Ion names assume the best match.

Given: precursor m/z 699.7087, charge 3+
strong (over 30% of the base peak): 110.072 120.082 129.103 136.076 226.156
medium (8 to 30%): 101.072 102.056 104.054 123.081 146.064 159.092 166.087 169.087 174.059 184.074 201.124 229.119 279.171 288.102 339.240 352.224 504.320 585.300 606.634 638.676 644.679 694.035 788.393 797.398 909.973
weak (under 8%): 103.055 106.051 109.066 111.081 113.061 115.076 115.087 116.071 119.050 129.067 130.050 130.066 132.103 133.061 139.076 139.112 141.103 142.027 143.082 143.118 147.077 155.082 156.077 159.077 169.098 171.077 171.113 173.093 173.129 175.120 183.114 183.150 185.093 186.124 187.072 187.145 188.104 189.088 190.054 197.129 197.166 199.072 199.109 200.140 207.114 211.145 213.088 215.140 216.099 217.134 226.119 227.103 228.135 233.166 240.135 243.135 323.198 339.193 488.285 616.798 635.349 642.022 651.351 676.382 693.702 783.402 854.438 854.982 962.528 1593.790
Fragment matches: [(104.054, "immonium M"), (110.072, "immonium H"), (120.082, "immonium F"), (146.064, "a1"), (166.087, "y1"), (174.059, "b1"), (279.171, "y2"), (288.102, "b2"), (339.240, "internal-LPK"), (504.320, "y4"), (616.798, "b10 2+"), (642.022, "y16 3+"), (693.702, "precursor-H2O 3+"), (694.035, "precursor-NH3 3+"), (788.393, "b13-H2O 2+"), (797.398, "b13 2+"), (854.982, "y14 2+"), (909.973, "b15 2+"), (962.528, "y16 2+"), (1593.790, "b13")]
Call: [Acetyl]-MNTSFTRKSHTFLPKLF 90%
PTMs: acetylation on the N-terminus | Bond coverage: 7 of 16 | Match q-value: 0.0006 | Protein match: 2',3'-cyclic-nucleotide 3'-phosphodiesterase (Cnp, P16330) | Protein positions: 1-17 | Protein's organism: Mus musculus | Observed mass: 2096.104 Da | Residues whose order the peaks leave open: S4-H10, T11-L13, P14-K15

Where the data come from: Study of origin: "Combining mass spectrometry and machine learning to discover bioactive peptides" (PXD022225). The sample was sourced from Mus musculus. Protease treatment was omitted before the peptides were measured. Fragmentation method: HCD.